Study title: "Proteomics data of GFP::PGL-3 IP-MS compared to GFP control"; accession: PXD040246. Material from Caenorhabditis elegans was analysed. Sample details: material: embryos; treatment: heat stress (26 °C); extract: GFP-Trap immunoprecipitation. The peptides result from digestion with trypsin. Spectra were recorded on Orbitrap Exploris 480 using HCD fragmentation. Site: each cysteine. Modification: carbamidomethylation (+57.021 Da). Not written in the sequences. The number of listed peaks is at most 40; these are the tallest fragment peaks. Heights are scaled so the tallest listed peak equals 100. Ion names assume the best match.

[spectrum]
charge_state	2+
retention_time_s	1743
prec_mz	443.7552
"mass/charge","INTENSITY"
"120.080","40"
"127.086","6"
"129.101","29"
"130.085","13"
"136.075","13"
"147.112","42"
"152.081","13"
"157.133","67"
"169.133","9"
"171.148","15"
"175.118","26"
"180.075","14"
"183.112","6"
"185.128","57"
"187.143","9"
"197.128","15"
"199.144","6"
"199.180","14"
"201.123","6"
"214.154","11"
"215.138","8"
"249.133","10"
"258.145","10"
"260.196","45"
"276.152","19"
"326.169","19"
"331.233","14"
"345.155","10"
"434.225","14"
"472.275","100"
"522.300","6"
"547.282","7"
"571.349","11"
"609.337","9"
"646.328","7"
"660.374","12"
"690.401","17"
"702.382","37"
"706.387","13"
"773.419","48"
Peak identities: 147.11 -> y1, 276.15 -> y2, 472.28 -> y4, 702.38 -> y6, 773.42 -> y7, 185.13 -> b2, 129.10 -> y1-H2O, 130.09 -> y1-NH3, 258.15 -> y2-H2O, 157.13 -> a2, 169.13 -> internal-VP-CO, 197.13 -> internal-VP, 326.17 -> internal-PVE
Matches:
- IAMVPVEK [99%]
PTMs: none
Formula: C40H71N9O11S
Explained intensity: 56%
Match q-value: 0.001
Protein: Perilipin-1 homolog (plin-1, A8WHP8)
Protein positions: 174-181
Protein's organism: Caenorhabditis elegans